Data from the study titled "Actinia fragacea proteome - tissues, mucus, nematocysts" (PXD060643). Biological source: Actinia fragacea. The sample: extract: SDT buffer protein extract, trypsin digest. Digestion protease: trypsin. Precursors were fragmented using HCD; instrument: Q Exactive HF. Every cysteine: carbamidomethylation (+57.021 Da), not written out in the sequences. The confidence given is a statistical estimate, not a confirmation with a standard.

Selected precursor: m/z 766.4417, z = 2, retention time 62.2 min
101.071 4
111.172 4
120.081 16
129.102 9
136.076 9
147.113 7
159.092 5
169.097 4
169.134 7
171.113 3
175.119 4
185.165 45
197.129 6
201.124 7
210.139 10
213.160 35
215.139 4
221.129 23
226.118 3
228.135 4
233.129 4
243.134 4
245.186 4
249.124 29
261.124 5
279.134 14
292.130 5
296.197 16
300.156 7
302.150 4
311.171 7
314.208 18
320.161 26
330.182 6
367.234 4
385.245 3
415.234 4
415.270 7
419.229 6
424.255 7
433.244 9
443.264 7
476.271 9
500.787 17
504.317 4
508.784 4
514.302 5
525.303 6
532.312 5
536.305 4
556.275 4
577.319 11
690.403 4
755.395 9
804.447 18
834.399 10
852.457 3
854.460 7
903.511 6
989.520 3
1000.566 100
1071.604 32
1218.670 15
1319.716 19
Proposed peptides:
1. LVTFAPVNLTTEVK, secure
Mods: none | Molecular formula: C71H118N16O21 | Calculated mass: 1530.8657 Da | Precursor error: +2.0 ppm | Intensity explained: 78% | Bonds covered: 10 of 13 | Observed mass: 1530.869 Da
What each peak is: imm(F) = 120.081, y1-H2O = 129.102, y1 = 147.113, internal-AP = 169.097, internal-PV-CO = 169.134, a2 = 185.165, internal-PV = 197.129, internal-VT = 201.124, b2 = 213.160, internal-LT = 215.139, internal-TF-CO = 221.129, internal-NL = 228.135, internal-TF = 249.124, b3-H2O = 296.197, internal-TFA-H2O = 302.150, internal-PVN = 311.171, b3 = 314.208, internal-TFA = 320.161, internal-FAPV = 415.234, internal-VTFA = 419.229, internal-PVNL = 424.255, b4-H2O = 443.264, y4 = 476.271, y9^2 = 500.787, a5 = 504.317, b5-H2O = 514.302, internal-PVNLT = 525.303, b5 = 532.312, y10^2 = 536.305, y5 = 577.319, y6 = 690.403, y7 = 804.447, y8 = 903.511, y9 = 1000.566, y10 = 1071.604, y11 = 1218.670, y12 = 1319.716